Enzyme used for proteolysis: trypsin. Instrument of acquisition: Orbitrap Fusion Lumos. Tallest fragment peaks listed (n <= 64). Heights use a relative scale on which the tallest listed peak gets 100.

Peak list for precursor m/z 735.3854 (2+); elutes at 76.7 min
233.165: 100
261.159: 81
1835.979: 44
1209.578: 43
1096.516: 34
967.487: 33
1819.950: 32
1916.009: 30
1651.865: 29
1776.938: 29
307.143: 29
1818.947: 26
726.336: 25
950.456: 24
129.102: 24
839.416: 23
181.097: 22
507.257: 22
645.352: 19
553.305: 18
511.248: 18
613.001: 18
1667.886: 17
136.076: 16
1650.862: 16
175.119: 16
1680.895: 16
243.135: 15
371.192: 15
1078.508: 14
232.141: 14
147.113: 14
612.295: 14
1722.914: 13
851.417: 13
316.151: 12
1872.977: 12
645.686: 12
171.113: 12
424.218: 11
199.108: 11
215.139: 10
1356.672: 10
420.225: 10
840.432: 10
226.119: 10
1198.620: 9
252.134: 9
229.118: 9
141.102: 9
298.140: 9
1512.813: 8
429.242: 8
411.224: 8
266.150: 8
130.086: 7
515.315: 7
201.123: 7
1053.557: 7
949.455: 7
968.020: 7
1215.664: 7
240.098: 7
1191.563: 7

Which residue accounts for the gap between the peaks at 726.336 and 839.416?
It works out to 113.080, which fits leucine or isoleucine (L/I) (residue mass 113.084).

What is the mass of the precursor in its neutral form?
Using (m/z − 1.00728) × 2, the mass is 1468.756 Da.

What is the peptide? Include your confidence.
IFLEQLNTSYNK
Confidence: probable, 95%
Lower-ranked matches: nothing close

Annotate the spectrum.
147.113 -> y(1), 424.218 -> y(3), 511.248 -> y(4), 612.295 -> y(5), 726.336 -> y(6), 839.416 -> y(7), 967.487 -> y(8), 1096.516 -> y(9), 1356.672 -> y(11), 261.159 -> b(2), 129.102 -> y(1)-H2O, 130.086 -> y(1)-NH3, 950.456 -> y(8)-NH3, 1078.508 -> y(9)-H2O, 233.165 -> a(2), 371.192 -> LEQ internal, 136.076 -> immonium Y

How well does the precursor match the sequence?
The error is 0.0 ppm relative to the theoretical m/z of 735.3854.

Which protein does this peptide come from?
Mitochondrial 2-oxoglutarate/malate carrier protein (g.40966, A0A1B6FLT0, Cuerna arida), residues 287 to 298.

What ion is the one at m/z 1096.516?
m/z 1096.516 corresponds to y(9), i.e. the last 9 residues (EQLNTSYNK), charge 1+.